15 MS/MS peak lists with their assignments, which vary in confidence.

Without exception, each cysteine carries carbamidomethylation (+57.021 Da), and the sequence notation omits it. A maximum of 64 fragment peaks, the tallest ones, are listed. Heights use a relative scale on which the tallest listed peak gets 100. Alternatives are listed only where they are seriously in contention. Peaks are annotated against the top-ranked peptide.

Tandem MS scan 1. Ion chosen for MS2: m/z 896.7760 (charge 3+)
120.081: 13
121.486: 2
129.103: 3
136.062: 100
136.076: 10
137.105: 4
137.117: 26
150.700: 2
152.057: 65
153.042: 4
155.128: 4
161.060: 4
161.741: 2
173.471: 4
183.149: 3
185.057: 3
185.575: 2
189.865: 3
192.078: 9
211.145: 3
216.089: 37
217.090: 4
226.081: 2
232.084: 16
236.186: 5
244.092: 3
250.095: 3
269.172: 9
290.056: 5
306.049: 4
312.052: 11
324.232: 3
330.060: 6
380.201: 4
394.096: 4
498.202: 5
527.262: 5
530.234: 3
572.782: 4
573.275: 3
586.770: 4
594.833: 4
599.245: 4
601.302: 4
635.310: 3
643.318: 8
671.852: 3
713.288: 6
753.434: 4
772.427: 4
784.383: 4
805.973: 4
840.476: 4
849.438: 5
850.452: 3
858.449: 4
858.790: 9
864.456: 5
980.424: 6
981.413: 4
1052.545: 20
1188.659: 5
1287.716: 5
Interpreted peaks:
m/z 155.128: y1 +K(+8.01)
m/z 269.172: y2 +N
m/z 527.262: y4 +EE
m/z 753.434: y6 +LL
m/z 1052.545: y9 +PSD
m/z 1188.659: y10 +K(+8.01)
m/z 594.833: y10^2
m/z 1287.716: y11 +V
m/z 805.973: y14^2 +PLL
m/z 498.202: b5
m/z 599.245: b6 +T
m/z 713.288: b7 +N
m/z 137.117: y1-H2O
m/z 380.201: y3-H2O
m/z 850.452: y7-H2O
m/z 840.476: y15-H3PO4^2
m/z 980.424: b10-H3PO4
m/z 981.413: b10-H3PO4 M+1
Suggested sequence: TGSDHTNPTS(+79.97)PLLVK(+8.01)PSDLLEENK(+8.01)
Estimated confidence: strong, 95%
PTMs: phosphorylation on S10, a heavy SILAC label on K15 and a heavy SILAC label on K24
Molecular formula: C99[13C]12H183N26[15N]4O44P
Mass error: +1.3 ppm
Source protein: RalBP1-associated Eps domain-containing protein 1 (REPS1, Q96D71)
Position in protein: 473-496

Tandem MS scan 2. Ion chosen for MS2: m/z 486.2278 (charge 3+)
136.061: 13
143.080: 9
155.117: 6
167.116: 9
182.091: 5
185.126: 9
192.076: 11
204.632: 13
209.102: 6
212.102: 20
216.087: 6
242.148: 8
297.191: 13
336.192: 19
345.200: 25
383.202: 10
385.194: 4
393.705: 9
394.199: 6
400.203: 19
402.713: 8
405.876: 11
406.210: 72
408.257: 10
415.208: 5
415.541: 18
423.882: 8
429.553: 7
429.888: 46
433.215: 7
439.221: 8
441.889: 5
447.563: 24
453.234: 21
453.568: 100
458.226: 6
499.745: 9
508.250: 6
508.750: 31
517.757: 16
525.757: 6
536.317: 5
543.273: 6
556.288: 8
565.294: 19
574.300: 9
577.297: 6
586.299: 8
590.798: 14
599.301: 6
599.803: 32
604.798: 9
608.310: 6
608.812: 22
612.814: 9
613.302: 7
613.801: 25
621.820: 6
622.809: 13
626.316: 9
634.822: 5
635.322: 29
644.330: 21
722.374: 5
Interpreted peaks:
m/z 185.126: y1 +R(+10.01)
m/z 242.148: y2 +G
m/z 408.257: y3 +R(+10.01)
m/z 204.632: y3^2
m/z 345.200: y5^2 +R(+10.01)D
m/z 402.713: y6^2 +D
m/z 517.757: y8^2 +TE
m/z 574.300: y9^2 +L
m/z 383.202: y9^3
m/z 143.080: b2 +AA
m/z 167.116: y1-H2O
m/z 336.192: y5-H2O^2
m/z 393.705: y6-H2O^2
m/z 394.199: y6-NH3^2
m/z 458.226: y7-H2O^2
m/z 508.750: y8-H2O^2
m/z 565.294: y9-H2O^2
m/z 608.812: y10-H3PO4^2
m/z 644.330: y11-H3PO4^2
m/z 212.102: b3-H3PO4
m/z 453.568: precursor-H3PO4^3
Suggested sequence: AAS(+79.97)LTEDR(+10.01)DR(+10.01)GR(+10.01)
Estimated confidence: strong, 90%
Close rivals: AASLT(+79.97)EDR(+10.01)DR(+10.01)GR(+10.01), very weak, 5%
These differ only in where the modification sits.
PTMs: phosphorylation on S3, a heavy SILAC label on R8, a heavy SILAC label on R10 and a heavy SILAC label on R12
Molecular formula: C34[13C]18H92N9[15N]12O24P
Mass error: +0.4 ppm
Source protein: Eukaryotic translation initiation factor 4 gamma 1 (EIF4G1, Q04637)
Position in protein: 1207-1218

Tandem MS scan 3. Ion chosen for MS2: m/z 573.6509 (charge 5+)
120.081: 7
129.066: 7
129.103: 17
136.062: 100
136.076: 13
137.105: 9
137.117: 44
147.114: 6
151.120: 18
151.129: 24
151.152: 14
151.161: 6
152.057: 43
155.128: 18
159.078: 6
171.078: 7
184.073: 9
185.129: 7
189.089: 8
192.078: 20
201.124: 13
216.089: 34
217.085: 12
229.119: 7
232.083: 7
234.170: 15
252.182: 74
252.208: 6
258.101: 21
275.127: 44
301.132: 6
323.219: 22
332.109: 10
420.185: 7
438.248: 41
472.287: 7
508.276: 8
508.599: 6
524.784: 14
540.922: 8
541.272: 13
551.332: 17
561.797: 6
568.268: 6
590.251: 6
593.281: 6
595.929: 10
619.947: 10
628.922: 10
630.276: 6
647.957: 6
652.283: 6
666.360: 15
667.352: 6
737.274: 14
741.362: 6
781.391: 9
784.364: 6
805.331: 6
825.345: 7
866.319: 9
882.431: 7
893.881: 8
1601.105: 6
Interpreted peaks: no ion series assigned
Suggested sequence: no confident match

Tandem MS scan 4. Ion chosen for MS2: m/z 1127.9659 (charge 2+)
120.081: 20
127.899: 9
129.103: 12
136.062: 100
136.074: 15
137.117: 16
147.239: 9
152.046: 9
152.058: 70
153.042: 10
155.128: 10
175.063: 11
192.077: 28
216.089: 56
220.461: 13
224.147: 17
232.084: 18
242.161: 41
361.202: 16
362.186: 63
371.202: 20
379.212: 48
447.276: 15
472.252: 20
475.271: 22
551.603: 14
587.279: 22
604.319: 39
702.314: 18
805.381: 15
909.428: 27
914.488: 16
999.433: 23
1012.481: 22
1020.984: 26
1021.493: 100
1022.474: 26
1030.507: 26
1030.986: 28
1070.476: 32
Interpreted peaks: no ion series assigned
Suggested sequence: no reliable match

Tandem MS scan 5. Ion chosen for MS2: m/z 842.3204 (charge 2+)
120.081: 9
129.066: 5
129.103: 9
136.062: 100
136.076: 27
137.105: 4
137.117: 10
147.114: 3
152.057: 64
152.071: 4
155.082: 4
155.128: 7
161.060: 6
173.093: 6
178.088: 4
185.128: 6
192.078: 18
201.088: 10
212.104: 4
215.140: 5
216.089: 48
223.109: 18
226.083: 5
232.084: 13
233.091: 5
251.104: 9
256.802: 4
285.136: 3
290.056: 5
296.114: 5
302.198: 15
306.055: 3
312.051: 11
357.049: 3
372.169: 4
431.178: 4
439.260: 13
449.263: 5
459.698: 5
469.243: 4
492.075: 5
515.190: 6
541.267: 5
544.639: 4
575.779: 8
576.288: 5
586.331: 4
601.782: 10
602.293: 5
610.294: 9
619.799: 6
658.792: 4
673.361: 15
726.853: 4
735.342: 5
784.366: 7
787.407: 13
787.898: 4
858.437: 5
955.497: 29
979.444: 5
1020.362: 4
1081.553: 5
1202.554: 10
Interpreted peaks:
m/z 155.128: y1 +K(+8.01)
m/z 302.198: y2 +F
m/z 439.260: y3 +H
m/z 586.331: y4 +F
m/z 673.361: y5 +S
m/z 787.407: y6 +N
m/z 858.437: y7 +A
m/z 955.497: y8 +P
m/z 251.104: b2 +YS
m/z 137.117: y1-H2O
m/z 469.243: y8-H2O^2
m/z 1081.553: y10-H3PO4
m/z 541.267: y10-H3PO4^2
m/z 233.091: b2-H2O
m/z 223.109: a2
m/z 372.169: internal SFH
m/z 120.081: F immonium
m/z 136.076: Y immonium
Suggested sequence: YSSS(+79.97)GS(+79.97)PANSFHFK(+8.01)
Estimated confidence: weak, 40%
Close rivals: YSS(+79.97)SGS(+79.97)PANSFHFK(+8.01), very weak, 35%; YS(+79.97)SSGS(+79.97)PANSFHFK(+8.01), very weak, 20%
These differ only in where the modification sits.
Source protein: Eukaryotic elongation factor 2 kinase (EEF2K, O00418)
Position in protein: 69-82

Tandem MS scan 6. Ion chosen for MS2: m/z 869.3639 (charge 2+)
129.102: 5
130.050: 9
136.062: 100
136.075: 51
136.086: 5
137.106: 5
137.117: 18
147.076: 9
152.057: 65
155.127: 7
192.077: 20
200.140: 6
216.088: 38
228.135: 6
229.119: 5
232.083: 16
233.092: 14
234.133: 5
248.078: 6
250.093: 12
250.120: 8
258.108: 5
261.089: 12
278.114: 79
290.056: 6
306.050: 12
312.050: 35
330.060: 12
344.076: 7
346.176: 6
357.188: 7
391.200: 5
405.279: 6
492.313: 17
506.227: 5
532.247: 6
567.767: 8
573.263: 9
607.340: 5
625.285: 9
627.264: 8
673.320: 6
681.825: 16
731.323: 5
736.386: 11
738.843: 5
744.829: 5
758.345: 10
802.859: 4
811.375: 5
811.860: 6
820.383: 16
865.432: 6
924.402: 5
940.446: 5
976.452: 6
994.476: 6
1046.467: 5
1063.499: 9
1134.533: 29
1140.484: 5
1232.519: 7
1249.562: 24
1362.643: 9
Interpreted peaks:
m/z 155.127: y1 +K(+8.01)
m/z 405.279: y3 +NK(+8.01)
m/z 492.313: y4 +S
m/z 607.340: y5 +D
m/z 736.386: y6 +E
m/z 865.432: y7 +E
m/z 994.476: y8 +E
m/z 1232.519: y10 +AS(+79.97)
m/z 278.114: b2 +YN
m/z 391.200: b3 +L
m/z 506.227: b4 +D
m/z 137.117: y1-H2O
m/z 976.452: y8-H2O
m/z 1063.499: y9-H3PO4
m/z 532.247: y9-H3PO4^2
m/z 1134.533: y10-H3PO4
m/z 567.767: y10-H3PO4^2
m/z 1249.562: y11-H3PO4
m/z 625.285: y11-H3PO4^2
m/z 1362.643: y12-H3PO4
m/z 681.825: y12-H3PO4^2
m/z 738.843: y13-H3PO4^2
m/z 261.089: b2-NH3
m/z 250.120: a2
m/z 820.383: precursor-H3PO4^2
m/z 200.140: internal NL-CO
m/z 228.135: internal NL
m/z 229.119: internal LD
m/z 136.075: Y immonium
Suggested sequence: YNLDAS(+79.97)EEEDSNK(+8.01)K(+8.01)
Estimated confidence: very strong, 99%
PTMs: phosphorylation on S6, a heavy SILAC label on K13 and a heavy SILAC label on K14
Molecular formula: C55[13C]12H105N14[15N]4O33P
Mass error: +1.1 ppm
Source protein: Zinc finger Ran-binding domain-containing protein 2 (ZRANB2, O95218)
Position in protein: 183-196

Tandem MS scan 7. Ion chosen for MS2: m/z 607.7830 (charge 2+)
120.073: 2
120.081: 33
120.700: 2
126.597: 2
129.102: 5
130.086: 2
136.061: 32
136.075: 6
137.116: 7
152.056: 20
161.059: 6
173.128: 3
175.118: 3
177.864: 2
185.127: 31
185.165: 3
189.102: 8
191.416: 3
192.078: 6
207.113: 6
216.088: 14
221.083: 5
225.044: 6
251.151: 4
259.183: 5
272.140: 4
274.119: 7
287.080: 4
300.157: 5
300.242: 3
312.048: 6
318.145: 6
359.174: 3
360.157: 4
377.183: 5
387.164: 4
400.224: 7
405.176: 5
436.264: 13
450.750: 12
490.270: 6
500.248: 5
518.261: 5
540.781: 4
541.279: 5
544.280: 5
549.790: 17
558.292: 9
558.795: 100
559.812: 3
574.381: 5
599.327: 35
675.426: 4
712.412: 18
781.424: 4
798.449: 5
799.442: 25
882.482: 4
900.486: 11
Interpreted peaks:
m/z 185.127: y1 +R(+10.01)
m/z 300.157: y2 +D
m/z 436.264: y3 +K(+8.01)
m/z 599.327: y4 +Y
m/z 712.412: y5 +L
m/z 799.442: y6 +S
m/z 400.224: y6^2
m/z 900.486: y7 +T
m/z 450.750: y7^2
m/z 781.424: y6-H2O
m/z 882.482: y7-H2O
m/z 318.145: b3-H3PO4
m/z 405.176: b4-H3PO4
m/z 518.261: b5-H3PO4
m/z 287.080: a2
m/z 558.795: precursor-H3PO4^2
m/z 120.081: F immonium
m/z 136.075: Y immonium
Suggested sequence: S(+79.97)FTSLYK(+8.01)DR(+10.01)
Estimated confidence: very strong, 98%
PTMs: phosphorylation on S1, a heavy SILAC label on K7 and a heavy SILAC label on R9
Molecular formula: C38[13C]12H78N7[15N]6O19P
Mass error: +1.3 ppm
Source protein: Centrosomal protein of 170 kDa (CEP170, Q5SW79)
Position in protein: 958-966

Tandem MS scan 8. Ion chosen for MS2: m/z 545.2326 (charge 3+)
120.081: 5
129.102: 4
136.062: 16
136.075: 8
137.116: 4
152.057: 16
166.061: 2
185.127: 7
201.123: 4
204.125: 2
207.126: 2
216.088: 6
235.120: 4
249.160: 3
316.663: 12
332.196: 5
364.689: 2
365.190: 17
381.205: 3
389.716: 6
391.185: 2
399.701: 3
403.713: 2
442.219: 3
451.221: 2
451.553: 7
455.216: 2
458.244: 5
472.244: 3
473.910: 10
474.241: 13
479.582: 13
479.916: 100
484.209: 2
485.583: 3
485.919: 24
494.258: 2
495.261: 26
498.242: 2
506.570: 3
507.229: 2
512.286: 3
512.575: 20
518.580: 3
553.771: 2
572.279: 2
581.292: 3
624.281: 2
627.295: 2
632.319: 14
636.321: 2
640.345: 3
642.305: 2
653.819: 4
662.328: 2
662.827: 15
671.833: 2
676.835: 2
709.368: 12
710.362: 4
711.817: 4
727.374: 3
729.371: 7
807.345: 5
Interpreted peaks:
m/z 185.127: y1 +R(+10.01)
m/z 332.196: y2 +F
m/z 495.261: y3 +Y
m/z 632.319: y4 +H
m/z 316.663: y4^2
m/z 729.371: y5 +P
m/z 365.190: y5^2
m/z 399.701: y6-H3PO4^2
m/z 711.817: y10-H3PO4^2
m/z 512.286: b4-H3PO4
m/z 640.345: b5-H3PO4
m/z 807.345: b6-H3PO4
m/z 249.160: a2
m/z 512.575: precursor-H3PO4^3
m/z 120.081: F immonium
m/z 136.075: Y immonium
Suggested sequence: IYR(+10.01)S(+79.97)QS(+79.97)PHYFR(+10.01)
Estimated confidence: very strong, 98%
PTMs: a heavy SILAC label on R3, phosphorylation on S4, phosphorylation on S6 and a heavy SILAC label on R11
Molecular formula: C55[13C]12H98N12[15N]8O23P2
Mass error: +0.3 ppm
Source protein: G patch domain-containing protein 8 (GPATCH8, Q9UKJ3)
Position in protein: 1030-1040

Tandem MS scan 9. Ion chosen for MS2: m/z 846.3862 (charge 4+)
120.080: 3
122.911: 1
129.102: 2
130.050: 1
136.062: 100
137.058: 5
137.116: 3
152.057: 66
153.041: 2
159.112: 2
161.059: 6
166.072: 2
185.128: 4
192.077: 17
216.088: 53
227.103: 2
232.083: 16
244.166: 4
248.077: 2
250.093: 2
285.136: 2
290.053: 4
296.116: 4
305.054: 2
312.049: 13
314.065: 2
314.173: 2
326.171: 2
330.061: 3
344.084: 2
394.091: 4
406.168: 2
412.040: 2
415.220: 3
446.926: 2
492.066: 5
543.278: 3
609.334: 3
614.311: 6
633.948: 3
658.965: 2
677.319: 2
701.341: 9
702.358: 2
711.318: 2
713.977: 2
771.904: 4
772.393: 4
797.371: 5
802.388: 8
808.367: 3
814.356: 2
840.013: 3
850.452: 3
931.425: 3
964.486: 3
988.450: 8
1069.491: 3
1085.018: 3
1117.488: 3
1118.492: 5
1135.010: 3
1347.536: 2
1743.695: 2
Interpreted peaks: no ion series assigned
Suggested sequence: no reliable match

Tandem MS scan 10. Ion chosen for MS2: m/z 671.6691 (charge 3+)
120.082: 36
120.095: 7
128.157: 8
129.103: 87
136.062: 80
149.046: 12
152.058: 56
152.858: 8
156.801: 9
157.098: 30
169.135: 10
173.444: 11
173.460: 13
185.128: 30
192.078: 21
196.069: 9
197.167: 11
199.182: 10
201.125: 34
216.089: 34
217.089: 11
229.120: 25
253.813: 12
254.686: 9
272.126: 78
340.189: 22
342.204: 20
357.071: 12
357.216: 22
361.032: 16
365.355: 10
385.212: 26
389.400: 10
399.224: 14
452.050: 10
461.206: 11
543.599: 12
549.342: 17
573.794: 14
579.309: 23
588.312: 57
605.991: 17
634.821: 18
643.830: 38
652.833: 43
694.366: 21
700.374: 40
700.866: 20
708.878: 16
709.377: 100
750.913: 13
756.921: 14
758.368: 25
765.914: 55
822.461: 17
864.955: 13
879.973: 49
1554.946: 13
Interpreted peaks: no ion series assigned
Suggested sequence: no confident match

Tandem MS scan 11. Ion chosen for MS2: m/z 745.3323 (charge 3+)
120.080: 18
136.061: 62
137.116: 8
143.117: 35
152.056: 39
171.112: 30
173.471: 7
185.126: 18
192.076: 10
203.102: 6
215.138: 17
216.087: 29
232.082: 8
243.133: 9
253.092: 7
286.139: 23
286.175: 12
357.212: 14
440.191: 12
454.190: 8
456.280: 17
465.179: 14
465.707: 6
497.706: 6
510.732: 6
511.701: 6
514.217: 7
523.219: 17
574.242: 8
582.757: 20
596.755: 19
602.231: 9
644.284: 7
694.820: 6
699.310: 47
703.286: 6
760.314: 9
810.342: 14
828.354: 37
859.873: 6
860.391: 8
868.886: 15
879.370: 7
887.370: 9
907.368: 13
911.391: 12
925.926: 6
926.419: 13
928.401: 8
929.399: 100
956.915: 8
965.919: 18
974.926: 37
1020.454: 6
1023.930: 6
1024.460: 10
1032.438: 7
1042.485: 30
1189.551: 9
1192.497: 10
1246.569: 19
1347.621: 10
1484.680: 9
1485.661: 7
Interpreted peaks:
m/z 185.126: y1 +R(+10.01)
m/z 286.175: y2 +T
m/z 357.212: y3 +A
m/z 456.280: y4 +V
m/z 699.310: y5 +Y(+79.97)
m/z 828.354: y6 +E
m/z 929.399: y7 +T
m/z 1042.485: y8 +L
m/z 1189.551: y9 +F
m/z 1246.569: y10 +G
m/z 1347.621: y11 +T
m/z 1484.680: y12 +H
m/z 868.886: y14^2 +HD
m/z 1032.438: y17^2 +DPD
m/z 171.112: b2 +VA
m/z 286.139: b3 +D
m/z 887.370: b8
m/z 523.219: b10^2 +TG
m/z 1192.497: b11 +F
m/z 596.755: b11^2
m/z 810.342: y6-H2O
m/z 911.391: y7-H2O
m/z 859.873: y14-H2O^2
m/z 1023.930: y17-NH3^2
m/z 514.217: b10-H2O^2
m/z 694.820: b13-H2O^2
m/z 143.117: a2
m/z 215.138: internal LT
m/z 253.092: internal DH
m/z 465.179: internal DPDH
m/z 602.231: internal PDHDH
m/z 703.286: internal PDHDHT
m/z 120.080: F immonium
m/z 1485.661: y12 M+1
Suggested sequence: VADPDHDHTGFLTEY(+79.97)VATR(+10.01)
Estimated confidence: very strong, 99%
PTMs: phosphorylation on Y15 and a heavy SILAC label on R19
Molecular formula: C88[13C]6H139N22[15N]4O35P
Mass error: +1.5 ppm
Source protein: Mitogen-activated protein kinase 1 (MAPK1, P28482)
Position in protein: 173-191

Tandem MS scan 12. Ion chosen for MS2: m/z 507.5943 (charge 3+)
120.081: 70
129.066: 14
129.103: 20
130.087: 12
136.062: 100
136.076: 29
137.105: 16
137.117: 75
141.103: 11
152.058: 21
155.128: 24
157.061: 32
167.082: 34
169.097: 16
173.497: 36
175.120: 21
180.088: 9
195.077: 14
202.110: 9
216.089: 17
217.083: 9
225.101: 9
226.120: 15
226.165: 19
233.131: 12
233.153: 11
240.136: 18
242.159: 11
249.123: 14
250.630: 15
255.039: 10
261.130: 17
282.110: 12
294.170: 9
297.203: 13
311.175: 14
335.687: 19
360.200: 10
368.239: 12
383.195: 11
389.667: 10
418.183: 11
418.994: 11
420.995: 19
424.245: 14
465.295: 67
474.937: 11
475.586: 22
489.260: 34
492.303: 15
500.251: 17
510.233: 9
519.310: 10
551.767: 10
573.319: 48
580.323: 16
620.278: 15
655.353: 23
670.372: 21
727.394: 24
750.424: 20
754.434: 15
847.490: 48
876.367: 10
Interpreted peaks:
m/z 155.128: y1 +K(+8.01)
m/z 226.165: y2 +A
m/z 297.203: y3 +A
m/z 368.239: y4 +A
m/z 465.295: y5 +P
m/z 233.153: y5^2
m/z 580.323: y6 +D
m/z 750.424: y8 +AV
m/z 847.490: y9 +P
m/z 424.245: y9^2
m/z 492.303: y10^2 +K(+8.01)
m/z 255.039: b2 +SS(+79.97)
m/z 137.117: y1-H2O
m/z 157.061: b2-H3PO4
m/z 474.937: precursor-H3PO4^3
m/z 240.136: internal PAA
m/z 311.175: internal PAAA
m/z 383.195: internal PAVD
Suggested sequence: SS(+79.97)PSVK(+8.01)PAVDPAAAK(+8.01)
Estimated confidence: moderate, 80%
Close rivals: S(+79.97)SPSVK(+8.01)PAVDPAAAK(+8.01), very weak, 15%
These differ only in where the modification sits.
Source protein: Anamorsin (CIAPIN1, Q6FI81)
Position in protein: 182-196

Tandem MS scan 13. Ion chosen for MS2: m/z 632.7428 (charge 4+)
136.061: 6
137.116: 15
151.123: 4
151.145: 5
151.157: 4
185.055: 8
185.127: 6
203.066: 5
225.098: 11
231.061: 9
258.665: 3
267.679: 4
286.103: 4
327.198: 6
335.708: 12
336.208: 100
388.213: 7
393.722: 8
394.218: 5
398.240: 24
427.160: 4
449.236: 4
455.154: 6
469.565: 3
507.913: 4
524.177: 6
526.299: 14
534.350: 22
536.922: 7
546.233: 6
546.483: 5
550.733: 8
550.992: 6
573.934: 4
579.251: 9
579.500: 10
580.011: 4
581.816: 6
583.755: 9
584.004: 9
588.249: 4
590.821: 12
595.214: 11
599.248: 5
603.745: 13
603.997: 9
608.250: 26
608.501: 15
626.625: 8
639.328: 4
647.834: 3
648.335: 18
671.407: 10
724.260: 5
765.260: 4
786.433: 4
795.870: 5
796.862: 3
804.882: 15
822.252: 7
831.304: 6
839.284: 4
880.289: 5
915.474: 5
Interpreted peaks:
m/z 185.127: y1 +R(+10.01)
m/z 398.240: y3 +NV
m/z 534.350: y4 +K(+8.01)
m/z 267.679: y4^2
m/z 671.407: y5 +H
m/z 336.208: y5^2
m/z 786.433: y6 +D
m/z 393.722: y6^2
m/z 915.474: y7 +E
m/z 526.299: y8^2 +K(+8.01)
m/z 590.821: y9^2 +E
m/z 394.218: y9^3
m/z 648.335: y10^2 +D
m/z 231.061: b2 +DD
m/z 455.154: b4 +SH
m/z 449.236: y7-H2O^2
m/z 581.816: y9-H2O^2
m/z 639.328: y10-H2O^2
m/z 804.882: y13-H3PO4^2
m/z 524.177: b5-H3PO4
m/z 595.214: b6-H3PO4
m/z 724.260: b7-H3PO4
m/z 839.284: b8-H3PO4
m/z 880.289: b15-H3PO4^2
m/z 203.066: a2
m/z 427.160: a4
m/z 608.250: precursor-H3PO4^4
m/z 225.098: internal SH
m/z 608.501: precursor-H3PO4^4 M+1
Suggested sequence: DDSHS(+79.97)AEDS(+79.97)EDEK(+8.01)EDHK(+8.01)NVR(+10.01)
Estimated confidence: moderate, 80%
Close rivals: DDS(+79.97)HSAEDS(+79.97)EDEK(+8.01)EDHK(+8.01)NVR(+10.01), very weak, 15%
These differ only in where the modification sits.
Source protein: Nuclear ubiquitous casein and cyclin-dependent kinase substrate 1 (NUCKS1, Q9H1E3)
Position in protein: 71-90

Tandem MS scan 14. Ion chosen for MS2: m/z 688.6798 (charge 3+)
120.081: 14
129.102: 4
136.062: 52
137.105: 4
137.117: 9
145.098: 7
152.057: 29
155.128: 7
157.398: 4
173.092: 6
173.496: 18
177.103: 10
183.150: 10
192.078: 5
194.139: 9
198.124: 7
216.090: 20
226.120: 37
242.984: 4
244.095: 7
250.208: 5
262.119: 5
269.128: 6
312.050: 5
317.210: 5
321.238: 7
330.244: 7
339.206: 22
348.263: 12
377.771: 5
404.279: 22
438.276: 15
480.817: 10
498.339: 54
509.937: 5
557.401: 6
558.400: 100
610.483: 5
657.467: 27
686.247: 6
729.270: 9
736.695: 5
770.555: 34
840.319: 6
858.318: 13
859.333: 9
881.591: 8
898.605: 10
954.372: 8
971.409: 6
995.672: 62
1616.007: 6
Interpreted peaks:
m/z 155.128: y1 +K(+8.01)
m/z 348.263: y3 +GK(+8.01)
m/z 558.400: y5 +PI
m/z 657.467: y6 +V
m/z 770.555: y7 +L
m/z 898.605: y8 +Q
m/z 995.672: y9 +P
m/z 498.339: y9^2
m/z 173.092: b2 +AT
m/z 137.117: y1-H2O
m/z 881.591: y8-NH3
m/z 269.128: b3-H2O
m/z 729.270: b7-H3PO4
m/z 858.318: b8-H3PO4
m/z 971.409: b9-H3PO4
m/z 145.098: a2
m/z 194.139: internal GK(+8.01)
m/z 198.124: internal PQ-CO
m/z 226.120: internal PQ
m/z 244.095: internal NE
m/z 339.206: internal IPQ
m/z 404.279: internal PIGK(+8.01)
m/z 438.276: internal PQLV
m/z 859.333: b8-H3PO4 M+1
Suggested sequence: ATNES(+79.97)EDEIPQLVPIGK(+8.01)K(+8.01)
Estimated confidence: strong, 90%
Close rivals: AT(+79.97)NESEDEIPQLVPIGK(+8.01)K(+8.01), very weak, 10%
These differ only in where the modification sits.
PTMs: phosphorylation on S5, a heavy SILAC label on K17 and a heavy SILAC label on K18
Molecular formula: C73[13C]12H143N18[15N]4O34P
Mass error: +0.8 ppm
Source protein: Ribosomal L1 domain-containing protein 1 (RSL1D1, O76021)
Position in protein: 357-374

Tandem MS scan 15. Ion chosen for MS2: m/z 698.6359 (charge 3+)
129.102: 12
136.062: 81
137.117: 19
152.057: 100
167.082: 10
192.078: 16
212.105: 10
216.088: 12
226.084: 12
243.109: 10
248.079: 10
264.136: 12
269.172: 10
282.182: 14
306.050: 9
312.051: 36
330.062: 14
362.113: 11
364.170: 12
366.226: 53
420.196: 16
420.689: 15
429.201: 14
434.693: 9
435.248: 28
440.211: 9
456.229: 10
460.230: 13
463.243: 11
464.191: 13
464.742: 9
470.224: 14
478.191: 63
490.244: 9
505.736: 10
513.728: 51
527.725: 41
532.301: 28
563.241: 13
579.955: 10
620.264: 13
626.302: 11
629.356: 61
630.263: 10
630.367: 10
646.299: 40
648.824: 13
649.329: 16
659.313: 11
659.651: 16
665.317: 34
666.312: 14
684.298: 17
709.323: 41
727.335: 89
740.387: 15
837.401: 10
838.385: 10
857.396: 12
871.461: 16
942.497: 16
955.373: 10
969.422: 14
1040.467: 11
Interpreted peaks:
m/z 269.172: y3 +GGK(+8.01)
m/z 366.226: y4 +P
m/z 727.335: y7 +PPS(+79.97)
m/z 364.170: y7^2
m/z 1040.467: y10 +ANQ
m/z 490.244: b4
m/z 955.373: b8
m/z 478.191: b8^2
m/z 527.725: b9^2 +V
m/z 563.241: b10^2 +A
m/z 620.264: b11^2 +N
m/z 684.298: b12^2 +Q
m/z 137.117: y1-H2O
m/z 435.248: y5-H3PO4
m/z 532.301: y6-H3PO4
m/z 629.356: y7-H3PO4
m/z 709.323: y7-H2O
m/z 871.461: y9-H3PO4
m/z 942.497: y10-H3PO4
m/z 646.299: b6-H3PO4
m/z 857.396: b8-H3PO4
m/z 429.201: b8-H3PO4^2
m/z 212.105: internal PN
m/z 243.109: internal NQ
m/z 362.113: internal PPS(+79.97)
m/z 630.367: y7-H3PO4 M+1
Suggested sequence: ADHR(+10.01)SS(+79.97)PNVANQPPS(+79.97)PGGK(+8.01)
Estimated confidence: moderate, 70%
Close rivals: ADHR(+10.01)S(+79.97)SPNVANQPPS(+79.97)PGGK(+8.01), very weak, 30%
These differ only in where the modification sits.
Source protein: Afadin (AFDN, P55196)
Position in protein: 1168-1186

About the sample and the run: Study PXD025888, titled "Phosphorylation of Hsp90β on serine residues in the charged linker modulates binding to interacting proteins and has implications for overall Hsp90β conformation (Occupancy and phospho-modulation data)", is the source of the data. This sample is of Homo sapiens origin. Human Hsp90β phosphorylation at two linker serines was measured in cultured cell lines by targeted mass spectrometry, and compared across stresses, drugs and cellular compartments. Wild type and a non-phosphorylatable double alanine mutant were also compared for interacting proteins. The peptides were measured on Orbitrap Fusion.